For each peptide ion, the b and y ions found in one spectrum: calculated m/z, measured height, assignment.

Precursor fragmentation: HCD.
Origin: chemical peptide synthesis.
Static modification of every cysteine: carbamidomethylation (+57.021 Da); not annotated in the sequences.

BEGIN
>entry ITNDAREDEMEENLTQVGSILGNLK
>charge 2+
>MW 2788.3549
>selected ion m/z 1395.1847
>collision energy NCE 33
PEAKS
147.1128,292 <y1>
215.1390,90 <b2>
260.1969,248 <y2>
329.1819,98 <b3>
374.2398,398 <y3>
431.2613,999 <y4>
444.2089,101 <b4>
544.3453,705 <y5>
657.4294,175 <y6>
671.3471,139 <b6>
744.4614,132 <y7>
774.3176,377 <b13^2>
801.4828,680 <y8>
830.8596,301 <b14^2>
881.3834,148 <b15^2>
900.5513,307 <y9>
915.4166,591 <b8>
945.4127,160 <b16^2>
994.9469,101 <b17^2>
1044.4592,443 <b9>
1129.6576,127 <y11>
1173.5839,123 <y21^2>
1175.4998,360 <b10>
1304.5424,399 <b11>
1433.5850,350 <b12>
1547.6278,284 <b13>
1660.7119,243 <b14>
1761.7596,139 <b15>
1889.8181,161 <b16>
1988.8866,83 <b17>
END

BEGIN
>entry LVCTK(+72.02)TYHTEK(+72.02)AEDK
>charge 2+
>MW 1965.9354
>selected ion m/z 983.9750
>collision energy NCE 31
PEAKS
147.1128,577 <y1>
213.1598,600 <b2>
262.1397,722 <y2>
391.1823,481 <y3>
462.2195,999 <y4>
647.3015,74 <y10^2>
662.3356,412 <y5>
747.3596,118 <y11^2>
753.3689,110 <b11^2>
791.3781,228 <y6>
797.8834,196 <y12^2>
877.8987,41 <y13^2>
892.4258,639 <y7>
1029.4847,787 <y8>
1192.5481,697 <y9>
1293.5957,830 <y10>
1305.6144,412 <b10>
1493.7118,353 <y11>
1594.7595,334 <y12>
END

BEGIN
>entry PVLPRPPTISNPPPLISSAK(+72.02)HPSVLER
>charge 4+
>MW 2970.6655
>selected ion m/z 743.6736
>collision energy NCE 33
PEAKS
175.1190,161 <y1>
197.1284,559 <b2>
304.1616,23 <y2>
310.2125,158 <b3>
350.7030,78 <y6^2>
407.2653,21 <b4>
417.2456,30 <y3>
419.2325,76 <y7^2>
429.7634,44 <b8^2>
486.3055,28 <b9^2>
529.8215,68 <b10^2>
535.9702,60 <y14^3>
554.8091,32 <y9^2>
563.3664,46 <b5>
568.3210,281 <y15^3>
586.8430,79 <b11^2>
598.3251,28 <y10^2>
600.6720,384 <y16^3>
603.3461,51 <y5>
635.3693,80 <b12^2>
641.8411,114 <y11^2>
683.8957,26 <b13^2>
698.3832,151 <y12^2>
700.3988,791 <y6>
705.3917,22 <y19^3>
754.9252,96 <y13^2>
803.4516,488 <y14^2>
837.4577,288 <y7>
851.9780,999 <y15^2>
852.4830,847 <b24^3>
858.5196,107 <b8>
888.1607,129 <y24^3>
900.5043,576 <y16^2>
925.8553,101 <y25^3>
971.6036,85 <b9>
1037.5739,142 <y8>
1058.6357,106 <b10>
1108.6110,94 <y9>
1172.6786,711 <b11>
1195.6429,104 <y10>
1282.6750,269 <y11>
1395.7590,106 <y12>
1508.8431,42 <y13>
1605.8959,86 <y14>
1702.9486,70 <y15>
END

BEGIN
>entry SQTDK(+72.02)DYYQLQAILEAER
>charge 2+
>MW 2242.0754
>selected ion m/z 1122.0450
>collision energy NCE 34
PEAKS
175.1190,782 <y1>
216.0979,754 <b2>
304.1616,149 <y2>
317.1456,82 <b3>
375.1987,596 <y3>
432.1725,97 <b4>
504.2412,383 <y4>
617.3253,882 <y5>
730.4094,344 <y6>
747.3156,155 <b6>
801.4465,759 <y7>
910.3788,108 <b7>
929.5051,771 <y8>
1042.5891,894 <y9>
1170.6477,999 <y10>
1333.7111,963 <y11>
1496.7744,461 <y12>
1611.8013,523 <y13>
1811.9174,149 <y14>
END

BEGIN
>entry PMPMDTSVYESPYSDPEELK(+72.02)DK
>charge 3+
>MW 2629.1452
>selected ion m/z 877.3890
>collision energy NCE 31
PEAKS
147.1128,141 <y1>
229.1005,254 <b2>
262.1397,225 <y2>
326.1533,38 <b3>
417.2162,3 <y6^2>
457.1938,158 <b4>
462.2558,311 <y3>
465.7426,170 <y7^2>
523.2560,10 <y8^2>
572.2207,145 <b5>
575.3399,149 <y4>
648.3037,39 <y10^2>
673.2684,66 <b6>
696.8301,323 <y11^2>
704.3825,110 <y5>
740.3461,136 <y12^2>
760.3004,132 <b7>
833.4251,125 <y6>
859.3688,307 <b8>
930.4778,999 <y7>
1022.4322,109 <b9>
1045.5048,267 <y8>
1087.4866,7 <y18^2>
1132.5369,490 <y9>
1151.4747,112 <b10>
1185.0137,14 <b20^2>
1238.5068,65 <b11>
1295.6001,213 <y10>
1392.6530,193 <y11>
1479.6849,113 <y12>
1498.6229,20 <b13>
1608.7275,16 <y13>
1700.6819,3 <b15>
1957.8914,2 <y16>
END

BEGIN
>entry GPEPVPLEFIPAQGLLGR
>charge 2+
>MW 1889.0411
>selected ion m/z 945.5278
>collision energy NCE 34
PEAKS
155.0815,165 <b2>
175.1190,30 <y1>
232.1404,21 <y2>
284.1241,212 <b3>
345.2245,17 <y3>
381.1768,83 <b4>
458.3085,7 <y4>
480.2453,137 <b5>
515.3300,35 <y5>
577.2980,4 <b6>
643.3886,21 <y6>
690.3821,9 <b7>
705.9088,36 <y13^2>
714.4257,22 <y7>
803.9694,4 <y15^2>
811.4785,694 <y8>
819.4247,6 <b8>
924.5625,124 <y9>
966.4931,5 <b9>
1071.6310,209 <y10>
1079.5771,6 <b10>
1200.6736,175 <y11>
1313.7576,67 <y12>
1410.8103,999 <y13>
1509.8788,40 <y14>
1606.9315,80 <y15>
1735.9741,11 <y16>
END

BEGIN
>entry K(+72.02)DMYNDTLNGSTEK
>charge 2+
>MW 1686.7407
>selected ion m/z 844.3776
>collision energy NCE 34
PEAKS
147.1128,311 <y1>
276.1554,65 <y2>
316.1503,999 <b2>
377.2031,162 <y3>
447.1908,823 <b3>
464.2351,95 <y4>
521.2566,334 <y5>
635.2995,463 <y6>
748.3835,163 <y7>
849.4312,335 <y8>
964.4582,243 <y9>
1078.5011,496 <y10>
1241.5645,336 <y11>
1372.6050,206 <y12>
1487.6318,170 <y13>
END

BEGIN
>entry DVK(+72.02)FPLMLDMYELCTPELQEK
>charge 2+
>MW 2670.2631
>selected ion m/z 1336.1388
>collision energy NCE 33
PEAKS
147.1128,160 <y1>
215.1026,122 <b2>
276.1554,73 <y2>
404.2140,85 <y3>
415.2187,999 <b3>
517.2980,276 <y4>
562.2871,101 <b4>
743.3934,596 <y6>
844.4411,179 <y7>
1827.8365,61 <b14>
END

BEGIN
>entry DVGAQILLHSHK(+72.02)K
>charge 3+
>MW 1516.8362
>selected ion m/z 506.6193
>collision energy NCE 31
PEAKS
147.1128,115 <y1>
215.1026,357 <b2>
272.1241,204 <b3>
343.1612,38 <b4>
347.2289,117 <y2>
354.6930,27 <y5^2>
411.2350,28 <y6^2>
467.7771,37 <y7^2>
471.2198,21 <b5>
474.2691,1 <b9^2>
484.2878,84 <y3>
524.3191,114 <y8^2>
571.3198,184 <y4>
584.3038,5 <b6>
588.3484,129 <y9^2>
623.8669,72 <y10^2>
652.3777,999 <y11^2>
697.3879,2 <b7>
708.3787,214 <y5>
821.4628,222 <y6>
934.5469,161 <y7>
1047.6310,73 <y8>
1175.6896,8 <y9>
END

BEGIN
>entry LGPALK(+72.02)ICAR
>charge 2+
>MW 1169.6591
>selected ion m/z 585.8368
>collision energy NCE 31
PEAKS
171.1128,200 <b2>
175.1190,376 <y1>
246.1561,131 <y2>
268.1656,191 <b3>
339.2027,231 <b4>
406.1867,22 <y3>
416.7391,16 <y6^2>
452.2867,35 <b5>
529.2948,999 <y9^2>
652.4028,53 <b6>
719.3868,30 <y5>
925.5176,13 <b8>
996.5547,3 <b9>
1000.5608,32 <y8>
1057.5823,118 <y9>
END

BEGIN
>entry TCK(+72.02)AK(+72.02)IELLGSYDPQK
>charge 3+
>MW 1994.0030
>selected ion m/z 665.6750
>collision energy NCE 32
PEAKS
147.1128,320 <y1>
244.1292,75 <y4^2>
369.1768,68 <y6^2>
372.2242,999 <y3>
454.2296,15 <y8^2>
462.2017,49 <b3>
487.2511,131 <y4>
650.3144,60 <y5>
737.3464,227 <y6>
754.8869,86 <b12^2>
794.3679,662 <y7>
907.4520,208 <y8>
924.9561,41 <b15^2>
975.4816,62 <b7>
1020.5360,66 <y9>
1262.6627,10 <y11>
END